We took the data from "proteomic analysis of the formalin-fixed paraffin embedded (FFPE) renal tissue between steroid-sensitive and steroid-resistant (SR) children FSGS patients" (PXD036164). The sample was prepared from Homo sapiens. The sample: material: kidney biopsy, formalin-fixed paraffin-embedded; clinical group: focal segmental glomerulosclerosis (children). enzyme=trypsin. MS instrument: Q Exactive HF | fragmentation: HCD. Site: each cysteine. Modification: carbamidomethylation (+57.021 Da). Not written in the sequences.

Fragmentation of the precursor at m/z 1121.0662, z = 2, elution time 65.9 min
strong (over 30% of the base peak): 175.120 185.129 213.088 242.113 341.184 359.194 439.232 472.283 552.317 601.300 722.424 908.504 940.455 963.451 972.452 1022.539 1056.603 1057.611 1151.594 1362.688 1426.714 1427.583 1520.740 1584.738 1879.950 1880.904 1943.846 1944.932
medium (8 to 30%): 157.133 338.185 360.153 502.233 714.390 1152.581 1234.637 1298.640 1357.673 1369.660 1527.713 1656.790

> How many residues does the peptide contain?
Its length is 20 residues.

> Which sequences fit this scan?
IAIPDFGTGAM(ox)ENWGLITYR
Match confidence: 0.99

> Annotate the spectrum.
175.120 -> y1, 338.185 -> y2, 439.232 -> y3, 552.317 -> y4, 722.424 -> y6, 908.504 -> y7, 1022.539 -> y8, 1151.594 -> y9, 1298.640 -> y10, 1369.660 -> y11, 1527.713 -> y13, 1584.738 -> y14, 972.452 -> y17²⁺, 185.129 -> b2, 714.390 -> b7, 1362.688 -> y12-CH4SO, 940.455 -> y17-CH4SO²⁺, 963.451 -> y17-H2O²⁺, 157.133 -> a2, 213.088 -> PD internal

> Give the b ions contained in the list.
b2 and b7.

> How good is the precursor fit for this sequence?
We calculate m/z 1121.0541, so the error is +10.8 ppm.